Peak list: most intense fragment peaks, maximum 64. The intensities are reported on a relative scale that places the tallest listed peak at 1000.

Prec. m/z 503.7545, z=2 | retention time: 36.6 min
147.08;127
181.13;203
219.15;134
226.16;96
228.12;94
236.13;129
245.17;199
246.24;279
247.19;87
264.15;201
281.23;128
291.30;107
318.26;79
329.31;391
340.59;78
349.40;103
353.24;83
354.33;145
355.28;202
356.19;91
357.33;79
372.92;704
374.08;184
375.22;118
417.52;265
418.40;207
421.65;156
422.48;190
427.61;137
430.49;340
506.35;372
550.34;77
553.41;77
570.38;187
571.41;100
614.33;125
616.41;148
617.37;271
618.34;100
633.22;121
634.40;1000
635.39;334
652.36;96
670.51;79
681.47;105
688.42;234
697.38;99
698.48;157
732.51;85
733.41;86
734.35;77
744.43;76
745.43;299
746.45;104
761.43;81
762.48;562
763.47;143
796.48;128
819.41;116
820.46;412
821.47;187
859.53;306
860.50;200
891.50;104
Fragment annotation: 147.08 -> y1 | 245.17 -> b2 | 246.24 -> y2 | 355.28 -> b3-H2O | 430.49 -> y7++ | 506.35 -> y4 | 614.33 -> b5 | 617.37 -> y5-NH3 | 618.34 -> y5-NH3 isotope | 634.40 -> y5 | 635.39 -> y5 isotope | 733.41 -> a6 | 745.43 -> y6-NH3 | 746.45 -> y6-NH3 isotope | 761.43 -> b6 | 762.48 -> y6 | 763.47 -> y6 isotope | 859.53 -> y7
Top hit: M[+15.9949]PQQIM[+15.9949]VK
Probability correct: 99%
Modifications: oxidation on M1 and oxidation on M6; Molecular formula: C42H75N11O13S2; Theoretical neutral mass: 1005.4987 Da; Cleavages seen: 7 of 7; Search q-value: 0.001; Organism: Bdellovibrio bacteriovorus; Measured neutral mass: 1005.494 Da

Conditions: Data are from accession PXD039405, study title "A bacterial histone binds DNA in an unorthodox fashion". Experimental condition: organism: Bdellovibrio bacteriovorus; material: cells; extract: sucrose gradient top fraction (soluble cytosolic proteins); method: LTQ Orbitrap Velos, CID, 120 min stepped gradient. For digestion, trypsin was used. Fragmentation = CID. Fragment m/z values are accurate only to about 0.5.